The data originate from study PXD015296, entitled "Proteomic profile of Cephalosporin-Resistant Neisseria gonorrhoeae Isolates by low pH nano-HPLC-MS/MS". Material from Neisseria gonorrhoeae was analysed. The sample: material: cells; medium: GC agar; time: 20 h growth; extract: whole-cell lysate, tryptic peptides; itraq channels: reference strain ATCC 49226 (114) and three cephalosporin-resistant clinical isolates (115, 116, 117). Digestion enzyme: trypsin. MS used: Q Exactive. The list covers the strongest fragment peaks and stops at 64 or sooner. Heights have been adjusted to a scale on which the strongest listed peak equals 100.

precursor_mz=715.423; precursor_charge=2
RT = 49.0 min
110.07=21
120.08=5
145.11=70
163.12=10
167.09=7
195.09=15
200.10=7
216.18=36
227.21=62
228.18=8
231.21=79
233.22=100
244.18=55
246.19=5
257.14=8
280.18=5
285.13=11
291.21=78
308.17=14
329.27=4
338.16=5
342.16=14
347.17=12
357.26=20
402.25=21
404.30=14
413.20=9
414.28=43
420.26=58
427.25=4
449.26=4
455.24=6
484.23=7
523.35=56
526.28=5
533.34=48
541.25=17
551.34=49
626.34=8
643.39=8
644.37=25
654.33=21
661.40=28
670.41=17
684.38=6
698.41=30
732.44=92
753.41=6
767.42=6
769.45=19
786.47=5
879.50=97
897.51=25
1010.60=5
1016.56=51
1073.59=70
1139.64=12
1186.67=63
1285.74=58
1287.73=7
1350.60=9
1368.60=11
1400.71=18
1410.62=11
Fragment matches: 291.21 (y1 +K(+144.10)), 420.26 (y2 +E), 533.34 (y3 +I), 661.40 (y4 +Q), 732.44 (y5 +A), 879.50 (y6 +F), 1016.56 (y7 +H), 1073.59 (y8 +G), 1186.67 (y9 +I), 244.18 (b1 +(+144.10)-V), 357.26 (b2 +I), 414.28 (b3 +G), 551.34 (b4 +H), 698.41 (b5 +F), 769.45 (b6 +A), 897.51 (b7 +Q), 449.26 (b7^2+), 1010.60 (b8 +I), 1139.64 (b9 +E), 402.25 (y2-H2O), 643.39 (y4-H2O), 644.37 (y4-NH3), 216.18 (a1), 329.27 (a2), 523.35 (a4), 670.41 (a5), 167.09 (internal GH-CO), 195.09 (internal GH), 200.10 (internal AQ), 257.14 (internal HF-CO), 285.13 (internal HF), 308.17 (internal IGH), 342.16 (internal GHF), 347.17 (internal FAQ), 413.20 (internal GHFA), 455.24 (internal IGHF), 484.23 (internal HFAQ), 110.07 (immonium H), 120.08 (immonium F), 145.11 (tag ion)
Potential peptides: {"(+144.10)-VIGHFAQIEK(+144.10)": 0.99}
Formula: C61[13C]6H108N16[15N]2O16; Theoretical neutral mass: 1428.8333 Da; Intensity explained: 72%; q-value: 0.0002; Residues the ladder does not order: none